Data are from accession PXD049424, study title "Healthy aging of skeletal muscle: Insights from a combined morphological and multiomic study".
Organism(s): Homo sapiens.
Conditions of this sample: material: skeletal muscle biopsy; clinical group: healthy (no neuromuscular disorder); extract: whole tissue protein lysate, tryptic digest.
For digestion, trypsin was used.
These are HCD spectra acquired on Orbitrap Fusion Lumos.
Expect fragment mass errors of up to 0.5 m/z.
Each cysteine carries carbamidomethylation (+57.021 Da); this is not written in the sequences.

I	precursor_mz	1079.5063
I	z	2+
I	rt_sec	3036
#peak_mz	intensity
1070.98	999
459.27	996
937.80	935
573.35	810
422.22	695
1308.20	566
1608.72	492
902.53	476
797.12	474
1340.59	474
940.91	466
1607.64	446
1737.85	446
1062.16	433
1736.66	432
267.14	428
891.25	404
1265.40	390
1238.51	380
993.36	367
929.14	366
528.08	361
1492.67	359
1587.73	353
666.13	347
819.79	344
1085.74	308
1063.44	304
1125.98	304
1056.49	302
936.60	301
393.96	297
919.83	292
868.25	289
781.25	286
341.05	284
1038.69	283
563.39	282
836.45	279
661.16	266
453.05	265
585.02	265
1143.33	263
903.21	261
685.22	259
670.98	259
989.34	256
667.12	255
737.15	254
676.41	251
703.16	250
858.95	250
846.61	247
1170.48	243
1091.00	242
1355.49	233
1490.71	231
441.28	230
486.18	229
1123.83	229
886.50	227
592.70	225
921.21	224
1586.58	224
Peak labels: [(459.27, "y5"), (573.35, "y6 +N"), (902.53, "y9 +TVE"), (1265.40, "y12 +YSL"), (1492.67, "y15 +GGI"), (1607.64, "y16 +D"), (1736.66, "y17 +E"), (937.80, "y18^2+ +H"), (422.22, "b4"), (666.13, "b6 +ED"), (1056.49, "b10"), (1143.33, "b11 +S"), (441.28, "y5-H2O"), (685.22, "y7-NH3"), (267.14, "b3-H2O"), (1238.51, "b12-H2O"), (393.96, "a4"), (1608.72, "y16 isotope"), (1737.85, "y17 isotope")]
Peptide: [Formyl]-NAAHEDGGIYSLTVENPAGSK, low, 40%; or none of these, low, 60%
Measured neutral mass: 2156.998 Da